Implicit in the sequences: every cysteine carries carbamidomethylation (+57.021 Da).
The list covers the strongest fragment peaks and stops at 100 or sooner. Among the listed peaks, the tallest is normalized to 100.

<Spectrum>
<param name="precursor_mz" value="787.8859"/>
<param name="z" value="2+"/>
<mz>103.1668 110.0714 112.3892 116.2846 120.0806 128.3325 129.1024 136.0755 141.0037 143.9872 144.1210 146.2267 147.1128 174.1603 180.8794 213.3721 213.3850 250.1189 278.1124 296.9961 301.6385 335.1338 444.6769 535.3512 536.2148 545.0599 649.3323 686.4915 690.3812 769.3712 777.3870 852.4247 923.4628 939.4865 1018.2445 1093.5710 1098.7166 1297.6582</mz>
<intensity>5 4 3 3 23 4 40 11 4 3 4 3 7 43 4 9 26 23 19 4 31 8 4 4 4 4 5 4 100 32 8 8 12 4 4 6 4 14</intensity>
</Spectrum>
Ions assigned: 147.1128 y1 +K; 852.4247 y6; 923.4628 y7 +A; 1093.5710 y9 +AV; 1297.6582 y11 +GF; 649.3323 y11(2+); 278.1124 b2 +NY; 335.1338 b3 +G; 129.1024 y1-H2O; 536.2148 b5-NH3; 250.1189 a2; 110.0714 imm. H; 120.0806 imm. F; 136.0755 imm. Y
First choice: NYGFAVAHYLYEK
Conf.: almost certain, 99%
Not ruled out: none
Modified residues: none; Formula: C76H103N17O20; Monoisotopic mass: 1573.7565 Da; Precursor error: +0.5 ppm; Share of listed intensity explained: 37%; Backbone bonds with an ion: 6 of 12; Neutral mass: 1573.757 Da; Residues whose order the peaks leave open: N1-Y2, A5-V6, H8-E12

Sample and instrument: Protease used: trypsin. Source instrument: Q Exactive HF-X. The peak lists were processed by MaxQuant, which moves fragments of known charge to their 1+ m/z.